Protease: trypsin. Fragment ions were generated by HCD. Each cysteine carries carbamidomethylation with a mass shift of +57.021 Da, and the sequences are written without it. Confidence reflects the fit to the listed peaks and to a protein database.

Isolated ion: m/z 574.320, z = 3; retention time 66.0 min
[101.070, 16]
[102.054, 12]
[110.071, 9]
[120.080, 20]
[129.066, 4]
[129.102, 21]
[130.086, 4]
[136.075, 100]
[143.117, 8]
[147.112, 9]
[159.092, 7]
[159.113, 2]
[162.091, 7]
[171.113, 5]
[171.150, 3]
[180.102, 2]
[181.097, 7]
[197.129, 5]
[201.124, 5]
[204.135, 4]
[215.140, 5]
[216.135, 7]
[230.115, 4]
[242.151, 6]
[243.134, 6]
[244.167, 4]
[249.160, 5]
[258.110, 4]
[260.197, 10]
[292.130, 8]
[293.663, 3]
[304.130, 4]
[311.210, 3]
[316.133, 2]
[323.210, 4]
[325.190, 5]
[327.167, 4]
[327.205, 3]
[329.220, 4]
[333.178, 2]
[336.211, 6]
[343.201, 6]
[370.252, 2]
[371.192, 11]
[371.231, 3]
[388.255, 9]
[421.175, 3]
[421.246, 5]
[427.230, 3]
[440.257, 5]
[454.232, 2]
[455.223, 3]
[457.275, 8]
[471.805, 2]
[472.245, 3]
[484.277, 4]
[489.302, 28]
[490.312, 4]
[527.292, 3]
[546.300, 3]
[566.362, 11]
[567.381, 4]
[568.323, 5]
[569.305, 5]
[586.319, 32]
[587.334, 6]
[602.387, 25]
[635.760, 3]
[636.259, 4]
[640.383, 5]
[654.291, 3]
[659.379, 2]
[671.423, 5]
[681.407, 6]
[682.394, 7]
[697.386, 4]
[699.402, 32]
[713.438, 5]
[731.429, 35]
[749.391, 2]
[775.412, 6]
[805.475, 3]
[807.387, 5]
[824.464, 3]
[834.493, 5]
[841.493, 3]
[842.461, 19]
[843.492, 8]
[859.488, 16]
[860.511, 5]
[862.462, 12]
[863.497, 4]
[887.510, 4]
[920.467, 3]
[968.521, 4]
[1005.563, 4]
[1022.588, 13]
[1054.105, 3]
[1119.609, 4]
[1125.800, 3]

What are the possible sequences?
- SKLQEIYQELTQLK | 99%

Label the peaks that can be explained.
147.11 y1, 260.20 y2, 388.26 y3, 489.30 y4, 602.39 y5, 731.43 y6, 859.49 y7, 568.32 y9²⁺, 216.14 b2, 329.22 b3, 457.28 b4, 586.32 b5, 293.66 b5²⁺, 699.40 b6, 862.46 b7, 129.10 y1-H2O, 130.09 y1-NH3, 371.23 y3-NH3, 842.46 y7-NH3, 421.25 y7-H2O²⁺, 311.21 b3-H2O, 197.13 int. LT-H2O, 215.14 int. LT, 230.12 int. TQ, 242.15 int. LQ, 243.13 int. EI, 258.11 int. QE, 292.13 int. YQ, 371.19 int. LQE, 421.18 int. YQE, 484.28 int. LQEI, 101.07 immonium Q, 102.05 immonium E, 136.08 immonium Y

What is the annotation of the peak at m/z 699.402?
The peak at m/z 699.402 belongs to b6, i.e. the first 6 residues (SKLQEI), charge 1+.

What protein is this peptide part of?
C-type lectin domain family 4 member M (CLEC4M, Q9H2X3), residues 107 to 120; number of other genes with the same peptide: 1.

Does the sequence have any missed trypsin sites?
1 skipped, after K2.